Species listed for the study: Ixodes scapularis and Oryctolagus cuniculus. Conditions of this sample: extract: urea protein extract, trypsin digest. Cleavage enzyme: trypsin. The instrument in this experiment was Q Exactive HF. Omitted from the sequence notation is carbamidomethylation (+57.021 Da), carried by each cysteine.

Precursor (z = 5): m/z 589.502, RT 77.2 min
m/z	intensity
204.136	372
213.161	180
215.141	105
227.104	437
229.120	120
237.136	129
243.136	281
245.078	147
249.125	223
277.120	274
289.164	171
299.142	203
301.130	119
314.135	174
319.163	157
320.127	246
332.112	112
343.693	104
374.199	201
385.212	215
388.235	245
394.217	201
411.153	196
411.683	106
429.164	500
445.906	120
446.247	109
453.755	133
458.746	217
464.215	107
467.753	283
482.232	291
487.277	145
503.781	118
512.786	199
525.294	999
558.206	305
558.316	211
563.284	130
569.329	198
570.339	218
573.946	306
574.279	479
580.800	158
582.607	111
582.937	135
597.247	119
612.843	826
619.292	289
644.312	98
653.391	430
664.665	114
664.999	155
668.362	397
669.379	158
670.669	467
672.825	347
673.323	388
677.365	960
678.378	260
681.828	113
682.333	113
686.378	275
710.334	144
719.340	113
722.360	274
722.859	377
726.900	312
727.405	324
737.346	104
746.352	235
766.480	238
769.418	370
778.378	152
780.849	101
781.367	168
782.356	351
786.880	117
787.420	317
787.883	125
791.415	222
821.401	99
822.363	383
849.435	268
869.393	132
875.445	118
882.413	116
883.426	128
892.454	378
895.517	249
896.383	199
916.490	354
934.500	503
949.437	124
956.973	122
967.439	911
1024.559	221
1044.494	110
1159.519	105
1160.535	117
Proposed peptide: VHHIAQTFPESDEVESLEELKHVNR, 0.99
Elemental formula: C128H199N37O43
Bond coverage: 21 of 24
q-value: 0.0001
Observed mass: 2942.474 Da
Order not fixed by the main ion series: V1-H2, S11-D12, N24-R25
Explained peaks: y_2 = 289.164 | y_3 = 388.235 | y_4 = 525.294 | y_5 = 653.391 | y_6 = 766.480 | y_7 = 895.517 | y_8 = 1024.559 | y_8++ = 512.786 | y_9++ = 569.329 | y_10++ = 612.843 | y_11++ = 677.365 | y_12++ = 726.900 | y_13++ = 791.415 | y_15++ = 892.454 | y_16++ = 956.973 | y_17+++ = 670.669 | b_2 = 237.136 | b_3 = 374.199 | b_4 = 487.277 | b_5 = 558.316 | b_6 = 686.378 | b_6++ = 343.693 | b_7 = 787.420 | b_7++ = 394.217 | b_8 = 934.500 | b_8++ = 467.753 | b_10++ = 580.800 | b_12++ = 681.828 | b_13++ = 746.352 | b_15+++ = 573.946 | y_8-H2O++ = 503.781 | b_6-H2O = 668.362 | b_7-H2O = 769.418 | b_7-H2O++ = 385.212 | b_8-H2O = 916.490 | b_8-H2O++ = 458.746 | b_12-H2O++ = 672.825 | b_12-NH3++ = 673.323 | b_13-H2O++ = 737.346 | b_14-H2O++ = 786.880 | int LE-CO = 215.141 | int PE = 227.104 | int EV = 229.120 | int LE = 243.136 | int DE = 245.078 | int TF = 249.125 | int PES = 314.135 | int ESD = 332.112 | int PESD = 429.164 | int PESDE = 558.206 | b_15+++ iso1 = 574.279 | b_12++ iso1 = 682.333 | y_12++ iso1 = 727.405